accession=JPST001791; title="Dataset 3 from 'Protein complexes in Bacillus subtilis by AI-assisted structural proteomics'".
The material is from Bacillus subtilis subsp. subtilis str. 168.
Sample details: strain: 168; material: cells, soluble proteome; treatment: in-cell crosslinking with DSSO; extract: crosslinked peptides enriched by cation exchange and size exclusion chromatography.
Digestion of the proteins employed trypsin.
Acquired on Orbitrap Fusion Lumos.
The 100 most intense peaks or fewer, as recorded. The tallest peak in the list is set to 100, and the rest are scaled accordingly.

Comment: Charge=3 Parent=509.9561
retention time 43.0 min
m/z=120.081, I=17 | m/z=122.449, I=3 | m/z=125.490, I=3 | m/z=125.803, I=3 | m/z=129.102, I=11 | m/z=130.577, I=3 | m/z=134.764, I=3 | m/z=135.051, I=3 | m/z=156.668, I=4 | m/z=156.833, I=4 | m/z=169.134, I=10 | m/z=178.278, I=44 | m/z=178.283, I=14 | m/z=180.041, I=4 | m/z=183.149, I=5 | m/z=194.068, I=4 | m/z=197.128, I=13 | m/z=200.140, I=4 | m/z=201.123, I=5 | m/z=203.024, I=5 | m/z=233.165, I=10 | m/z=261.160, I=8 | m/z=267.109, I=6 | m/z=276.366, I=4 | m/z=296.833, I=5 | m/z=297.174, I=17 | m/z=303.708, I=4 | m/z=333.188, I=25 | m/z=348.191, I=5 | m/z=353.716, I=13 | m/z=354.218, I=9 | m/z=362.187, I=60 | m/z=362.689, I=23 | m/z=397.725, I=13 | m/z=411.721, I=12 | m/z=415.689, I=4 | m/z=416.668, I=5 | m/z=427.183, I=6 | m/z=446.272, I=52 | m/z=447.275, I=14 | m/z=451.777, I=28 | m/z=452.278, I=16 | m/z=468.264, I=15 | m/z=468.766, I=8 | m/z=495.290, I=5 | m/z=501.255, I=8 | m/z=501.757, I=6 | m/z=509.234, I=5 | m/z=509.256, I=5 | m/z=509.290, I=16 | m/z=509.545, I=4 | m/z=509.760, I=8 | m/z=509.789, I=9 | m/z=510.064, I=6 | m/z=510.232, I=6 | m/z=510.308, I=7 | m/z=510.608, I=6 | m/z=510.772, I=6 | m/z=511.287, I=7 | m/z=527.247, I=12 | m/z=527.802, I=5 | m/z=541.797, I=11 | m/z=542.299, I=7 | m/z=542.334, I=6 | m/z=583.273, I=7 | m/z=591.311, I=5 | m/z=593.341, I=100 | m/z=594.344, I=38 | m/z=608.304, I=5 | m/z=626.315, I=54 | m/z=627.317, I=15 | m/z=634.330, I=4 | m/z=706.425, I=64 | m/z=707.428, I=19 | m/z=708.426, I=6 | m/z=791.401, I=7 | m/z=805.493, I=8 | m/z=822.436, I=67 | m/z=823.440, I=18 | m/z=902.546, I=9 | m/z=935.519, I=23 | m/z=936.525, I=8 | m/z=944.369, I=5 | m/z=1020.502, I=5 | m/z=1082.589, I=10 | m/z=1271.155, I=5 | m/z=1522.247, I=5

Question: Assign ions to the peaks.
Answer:
ion	m/z
y3	333.188
y4	446.272
y5	593.341
y5²⁺	297.174
y6	706.425
y6²⁺	353.716
y7	805.493
y8	902.546
y8²⁺	451.777
b2	200.140
b5	527.247
b6	626.315
b7²⁺	362.187
b8	822.436
b8²⁺	411.721
b9	935.519
b9²⁺	468.264
b10	1082.589
b10²⁺	541.797
b6-H2O	608.304
VP-CO internal	169.134
VP internal	197.128
IS internal	201.123
IF-CO internal	233.165
IF internal	261.160
FIS internal	348.191
DPDV internal	427.183
Imm-F	120.081
y6²⁺+i	354.218
b7²⁺+i	362.689
y4+i	447.275
y8²⁺+i	452.278
b9²⁺+i	468.766
b10²⁺+i	542.299
y5+i	594.344
b6+i	627.317
y6+i	707.428
y6+2i	708.426
b8+i	823.440
b9+i	936.525

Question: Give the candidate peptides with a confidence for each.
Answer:
1. AKDPDVPVIFISAR	0.99

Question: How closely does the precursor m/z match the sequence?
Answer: That is an error of +0.5 ppm, since the calculated m/z is 509.9558.

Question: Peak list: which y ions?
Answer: y3, y4, y5, y6, y7 and y8.

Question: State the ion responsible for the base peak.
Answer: The identity of the m/z 593.341 peak is y5: the last 5 residues (FISAR), charge 1+.

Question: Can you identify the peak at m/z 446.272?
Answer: The ion observed at m/z 446.272 is y4. It represents the last 4 residues (ISAR), charge 1+.